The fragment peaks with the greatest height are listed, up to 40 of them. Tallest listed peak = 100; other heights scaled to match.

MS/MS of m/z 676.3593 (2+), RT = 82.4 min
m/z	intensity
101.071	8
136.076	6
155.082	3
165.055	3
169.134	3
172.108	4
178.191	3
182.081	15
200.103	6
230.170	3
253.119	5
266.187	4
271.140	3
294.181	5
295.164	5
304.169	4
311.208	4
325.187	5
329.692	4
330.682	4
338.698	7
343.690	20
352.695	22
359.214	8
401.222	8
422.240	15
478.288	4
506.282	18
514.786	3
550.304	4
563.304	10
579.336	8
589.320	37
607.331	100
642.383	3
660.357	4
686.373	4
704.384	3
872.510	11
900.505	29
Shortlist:
1. [+229.1629]-EFTPPVQAAY [99%]
Modified residues: a TMT 6/10/11-plex tag on the N-terminus; Explained intensity: 71%; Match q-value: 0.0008; Termini: one end was not made by the enzyme
Marked peaks: 182.081 y1, 253.119 y2, 359.214 b1, 506.282 b2, 607.331 b3, 704.384 b4, 900.505 b6, 589.320 b3-H2O, 686.373 b4-H2O, 478.288 a2, 579.336 a3, 872.510 a6, 172.108 int QA-CO, 200.103 int QA, 271.140 int QAA, 294.181 int PPV, 325.187 int PVQ, 422.240 int PPVQ, 101.071 Imm-Q, 136.076 Imm-Y, 230.170 intact tag

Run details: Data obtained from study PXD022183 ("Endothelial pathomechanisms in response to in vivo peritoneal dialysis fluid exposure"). The sample under study is from Homo sapiens. Digestion: trypsin. Which instrument and fragmentation? Q Exactive and HCD.